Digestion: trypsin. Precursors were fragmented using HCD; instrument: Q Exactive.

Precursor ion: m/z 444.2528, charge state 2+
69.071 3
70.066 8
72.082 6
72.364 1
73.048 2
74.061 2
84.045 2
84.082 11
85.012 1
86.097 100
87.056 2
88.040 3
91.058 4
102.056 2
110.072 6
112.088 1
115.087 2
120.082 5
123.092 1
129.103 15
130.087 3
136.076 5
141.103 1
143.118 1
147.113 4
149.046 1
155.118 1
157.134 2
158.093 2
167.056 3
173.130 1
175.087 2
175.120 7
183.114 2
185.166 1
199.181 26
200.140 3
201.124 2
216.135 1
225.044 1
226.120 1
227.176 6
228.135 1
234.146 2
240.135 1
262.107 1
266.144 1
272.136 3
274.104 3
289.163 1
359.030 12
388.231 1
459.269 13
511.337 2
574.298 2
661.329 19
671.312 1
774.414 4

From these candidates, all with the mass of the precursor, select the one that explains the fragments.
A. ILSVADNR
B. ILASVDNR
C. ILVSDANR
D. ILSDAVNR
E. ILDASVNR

D, that is, ILSDAVNR.

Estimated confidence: almost certain, 99%
Interpreted peaks: 86.097 [immonium L/I], 199.181 [a2], 661.329 [y6], 459.269 [y4], 175.120 [y1], 72.082 [immonium V], 227.176 [b2], 774.414 [y7], 272.136 [y2-NH3], 88.040 [immonium D], 274.104 [internal SDA], 574.298 [y5], 158.093 [y1-NH3], 201.124 [internal LS], 87.056 [immonium N], 183.114 [internal LS-H2O], 289.163 [y2], 388.231 [y3], 112.088 [immonium R-NH3], 173.130 [internal LS-CO]